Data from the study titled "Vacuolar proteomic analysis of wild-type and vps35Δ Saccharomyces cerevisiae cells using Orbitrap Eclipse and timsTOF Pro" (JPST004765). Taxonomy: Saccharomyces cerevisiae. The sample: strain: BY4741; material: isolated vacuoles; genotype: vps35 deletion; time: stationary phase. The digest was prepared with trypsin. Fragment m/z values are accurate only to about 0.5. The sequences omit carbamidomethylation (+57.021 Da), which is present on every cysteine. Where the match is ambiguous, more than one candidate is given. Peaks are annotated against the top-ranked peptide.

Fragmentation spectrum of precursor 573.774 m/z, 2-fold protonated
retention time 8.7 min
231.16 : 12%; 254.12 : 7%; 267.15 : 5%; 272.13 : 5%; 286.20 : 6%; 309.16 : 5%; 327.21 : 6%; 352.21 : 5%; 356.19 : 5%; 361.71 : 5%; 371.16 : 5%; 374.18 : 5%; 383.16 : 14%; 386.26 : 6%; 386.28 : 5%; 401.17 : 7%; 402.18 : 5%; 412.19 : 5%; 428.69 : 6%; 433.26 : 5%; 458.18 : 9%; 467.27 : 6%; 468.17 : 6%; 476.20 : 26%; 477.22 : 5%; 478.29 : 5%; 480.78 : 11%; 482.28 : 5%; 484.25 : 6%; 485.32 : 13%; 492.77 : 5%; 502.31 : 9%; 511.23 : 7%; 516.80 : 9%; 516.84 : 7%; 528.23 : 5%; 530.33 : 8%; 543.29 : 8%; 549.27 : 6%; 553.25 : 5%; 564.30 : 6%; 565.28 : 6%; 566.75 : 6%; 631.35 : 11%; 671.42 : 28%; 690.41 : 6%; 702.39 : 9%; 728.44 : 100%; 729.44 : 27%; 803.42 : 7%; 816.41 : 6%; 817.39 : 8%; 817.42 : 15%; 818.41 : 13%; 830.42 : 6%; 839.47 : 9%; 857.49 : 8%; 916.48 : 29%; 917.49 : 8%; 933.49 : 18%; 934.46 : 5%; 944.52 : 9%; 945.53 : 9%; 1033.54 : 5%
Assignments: 386.26 is y3 +NPR, 485.32 is y4 +V, 671.42 is y6 +VS, 728.44 is y7 +G, 857.49 is y8 +E, 944.52 is y9 +S, 476.20 is b5, 254.12 is y2-H2O, 467.27 is y4-H2O, 839.47 is y8-H2O, 401.17 is b4-H2O, 458.18 is b5-H2O, 477.22 is b5 isotope, 729.44 is y7 isotope
Sequence: DSSEGVSVNPR (99%)
PTMs: none
Molecular formula: C45H75N15O20
Monoisotopic mass: 1145.5313 Da
Backbone bonds with an ion: 6 of 10
Taxon: Saccharomyces cerevisiae
Observed mass: 1145.533 Da